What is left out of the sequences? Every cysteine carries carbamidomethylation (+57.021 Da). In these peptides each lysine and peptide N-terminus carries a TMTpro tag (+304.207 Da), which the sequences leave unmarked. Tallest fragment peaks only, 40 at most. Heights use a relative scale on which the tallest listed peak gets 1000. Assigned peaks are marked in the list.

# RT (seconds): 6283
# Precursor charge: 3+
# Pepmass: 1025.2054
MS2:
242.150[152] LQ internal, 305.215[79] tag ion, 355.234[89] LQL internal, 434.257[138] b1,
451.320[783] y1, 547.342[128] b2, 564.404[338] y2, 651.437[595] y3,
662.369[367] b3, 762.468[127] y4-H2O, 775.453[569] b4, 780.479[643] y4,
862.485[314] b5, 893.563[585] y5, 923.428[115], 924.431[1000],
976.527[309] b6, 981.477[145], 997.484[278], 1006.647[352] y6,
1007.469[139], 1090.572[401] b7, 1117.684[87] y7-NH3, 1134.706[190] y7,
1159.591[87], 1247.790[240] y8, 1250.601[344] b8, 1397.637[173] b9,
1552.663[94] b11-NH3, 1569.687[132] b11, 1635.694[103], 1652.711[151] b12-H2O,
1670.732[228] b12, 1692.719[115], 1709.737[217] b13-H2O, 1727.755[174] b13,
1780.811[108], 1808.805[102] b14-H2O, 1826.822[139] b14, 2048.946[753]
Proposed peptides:
  ELDLSNNCM[Oxidation]GDTGVLQLLESLK (very strong)
Modified residues: oxidation on M9
Theoretical neutral mass: 3072.5968 Da
Intensity explained: 74%
Residues whose order the peaks leave open: G10-D11

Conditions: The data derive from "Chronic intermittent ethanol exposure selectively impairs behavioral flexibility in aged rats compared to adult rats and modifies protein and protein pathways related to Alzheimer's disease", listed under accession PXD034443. This sample is of Rattus norvegicus origin. Experimental condition: material: hippocampus; time: aged (70 weeks old at start); tmt mix: ethanol gavage and water gavage rats; fraction: 4. Protease used: trypsin. Spectra from Q Exactive HF.